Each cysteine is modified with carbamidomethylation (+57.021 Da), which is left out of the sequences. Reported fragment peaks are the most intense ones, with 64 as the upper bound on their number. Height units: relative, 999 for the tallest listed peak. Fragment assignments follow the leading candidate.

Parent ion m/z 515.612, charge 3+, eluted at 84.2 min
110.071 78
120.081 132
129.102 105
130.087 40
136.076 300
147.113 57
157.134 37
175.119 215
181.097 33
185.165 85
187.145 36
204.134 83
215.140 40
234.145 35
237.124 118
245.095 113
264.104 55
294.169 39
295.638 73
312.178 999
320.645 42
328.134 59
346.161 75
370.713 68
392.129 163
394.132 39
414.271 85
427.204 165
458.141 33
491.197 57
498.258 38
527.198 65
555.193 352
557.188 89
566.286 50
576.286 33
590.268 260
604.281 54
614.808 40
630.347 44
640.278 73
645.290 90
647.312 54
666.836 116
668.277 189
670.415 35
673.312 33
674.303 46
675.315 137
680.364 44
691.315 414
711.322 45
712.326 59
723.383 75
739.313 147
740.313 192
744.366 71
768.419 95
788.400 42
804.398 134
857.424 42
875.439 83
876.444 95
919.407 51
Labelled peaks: {"147.113": "y1 +K", "204.134": "y2 +G", "414.271": "y4 +PL", "630.347": "y6 +SE", "666.836": "y11(2+)", "723.383": "y12(2+) +I", "768.419": "b6", "566.286": "b9(2+) +FSE", "614.808": "b10(2+) +P", "129.102": "y1-H2O", "130.087": "y1-NH3", "185.165": "a2", "110.071": "immonium H", "120.081": "immonium F"}
Candidate peptides:
* VIFRDHFSEPLGK	fairly confident
Modified residues: none
Molecular formula: C72H109N19O19
Monoisotopic mass: 1543.8147 Da
Share of listed intensity explained: 16%
Backbone bonds with an ion: 8 of 12
From protein: Mitochondrial GTP/GDP carrier protein 1 (GGC1, P38988)
Observed mass: 1543.814 Da

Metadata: The sample was taken from Saccharomyces cerevisiae. The study asks how assembly of respiratory complex IV and ATP synthase (complex V) is coordinated in yeast mitochondria, identifying the protein Mra1 as a brake on complex IV assembly. Mitochondria from wild-type and knockout yeast were analysed by complexome profiling (blue-native gel slices) and by differential label-free proteomics of triplicate mitochondrial preparations. Experimental condition: material: mitochondria. Digestion protease: trypsin. Note that the instrument was Orbitrap Exploris 480.